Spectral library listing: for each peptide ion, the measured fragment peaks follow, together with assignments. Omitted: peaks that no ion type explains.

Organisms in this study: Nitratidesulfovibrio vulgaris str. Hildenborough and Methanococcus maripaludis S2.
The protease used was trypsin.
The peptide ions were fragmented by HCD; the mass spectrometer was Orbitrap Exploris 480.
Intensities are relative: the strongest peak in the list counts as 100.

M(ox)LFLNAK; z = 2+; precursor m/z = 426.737
m/z: 104.05 | I: 46 "imm M",
m/z: 120.08 | I: 100 "imm F",
m/z: 129.10 | I: 72 "y1-H2O",
m/z: 130.09 | I: 28 "y1-NH3",
m/z: 147.11 | I: 57 "y1",
m/z: 233.13 | I: 37 "a2",
m/z: 332.19 | I: 17 "y3",
m/z: 394.74 | I: 48 "prec-CH4SO^2",
m/z: 418.22 | I: 13 "prec-NH3^2",
m/z: 445.28 | I: 22 "y4",
m/z: 592.35 | I: 46 "y5"
ID confidence: 99%

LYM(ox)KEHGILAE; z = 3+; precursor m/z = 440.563
m/z: 102.06 | I: 40 "imm E",
m/z: 130.05 | I: 61 "y1-H2O",
m/z: 136.08 | I: 33 "imm Y",
m/z: 148.06 | I: 100 "y1",
m/z: 219.10 | I: 13 "y2",
m/z: 249.16 | I: 47 "a2",
m/z: 277.15 | I: 17 "b2",
m/z: 438.21 | I: 35 "b7^2",
m/z: 494.75 | I: 43 "b8^2",
m/z: 551.29 | I: 20 "b9^2",
m/z: 875.41 | I: 17 "b7",
m/z: 988.49 | I: 13 "b8"
ID confidence: 99%

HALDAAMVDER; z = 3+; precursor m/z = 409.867
m/z: 104.05 | I: 56 "imm M",
m/z: 110.07 | I: 21 "imm H",
m/z: 175.12 | I: 25 "y1",
m/z: 181.11 | I: 6 "a2",
m/z: 209.10 | I: 24 "b2",
m/z: 304.16 | I: 100 "y2",
m/z: 419.19 | I: 64 "y3",
m/z: 437.22 | I: 31 "b4",
m/z: 480.26 | I: 13 "a5",
m/z: 508.25 | I: 64 "b5",
m/z: 518.26 | I: 72 "y4",
m/z: 551.30 | I: 17 "a6",
m/z: 561.28 | I: 6 "b6-H2O",
m/z: 579.29 | I: 70 "b6",
m/z: 649.30 | I: 45 "y5",
m/z: 710.33 | I: 12 "b7",
m/z: 720.33 | I: 5 "y6"
ID confidence: 99%